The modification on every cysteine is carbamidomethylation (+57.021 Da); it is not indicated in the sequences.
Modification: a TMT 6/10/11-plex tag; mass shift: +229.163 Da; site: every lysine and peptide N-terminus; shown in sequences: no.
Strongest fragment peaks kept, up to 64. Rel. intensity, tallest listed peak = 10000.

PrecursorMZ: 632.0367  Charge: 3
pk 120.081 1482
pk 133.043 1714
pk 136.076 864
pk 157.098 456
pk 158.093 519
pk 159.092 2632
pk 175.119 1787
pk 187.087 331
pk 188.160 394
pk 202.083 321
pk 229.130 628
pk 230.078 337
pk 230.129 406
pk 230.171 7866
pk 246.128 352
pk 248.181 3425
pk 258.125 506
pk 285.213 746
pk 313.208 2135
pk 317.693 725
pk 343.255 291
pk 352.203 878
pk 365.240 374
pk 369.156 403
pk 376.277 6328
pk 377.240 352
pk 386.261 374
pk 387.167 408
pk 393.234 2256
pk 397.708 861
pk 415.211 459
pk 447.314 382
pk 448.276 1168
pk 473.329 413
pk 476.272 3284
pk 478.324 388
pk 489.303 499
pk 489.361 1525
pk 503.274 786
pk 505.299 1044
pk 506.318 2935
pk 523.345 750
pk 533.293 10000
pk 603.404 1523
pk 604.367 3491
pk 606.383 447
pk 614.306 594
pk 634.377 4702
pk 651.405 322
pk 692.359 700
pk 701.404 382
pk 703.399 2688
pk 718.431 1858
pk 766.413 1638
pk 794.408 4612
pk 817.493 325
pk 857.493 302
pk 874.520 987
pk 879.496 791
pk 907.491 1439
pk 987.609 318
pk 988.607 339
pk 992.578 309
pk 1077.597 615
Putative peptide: YLQCILGVDNIK (confidence 99%)
Modifications: only the fixed ones | Calculated mass: 1893.0800 Da | Precursor error: +4.4 ppm | Matched intensity: 48% | Backbone bonds with an ion: 11 of 11 | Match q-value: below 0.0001
What each peak is:
  230.171 cleaved tag
  376.277 y1
  634.377 b3
  794.408 b4
  506.318 b2
  393.234 b1
  718.431 y4
  133.043 immonium C(cam)
  766.413 a4
  489.361 y2
  603.404 y3
  907.491 b5
  874.520 y6
  136.076 immonium Y
  879.496 a5
  1077.597 b7
  606.383 a3
  478.324 a2
  701.404 y4-NH3
  365.240 a1
  988.607 y7 isotope
  817.493 y5
  987.609 y7
  857.493 y6-NH3

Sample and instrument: Species of origin: Mus musculus. Experimental condition: material: spinal cord, Triton X-100 insoluble fraction; extract: 0.5% Triton X-100 insoluble fraction. The enzyme used for digestion was trypsin. Spectra were acquired on Orbitrap Fusion Lumos.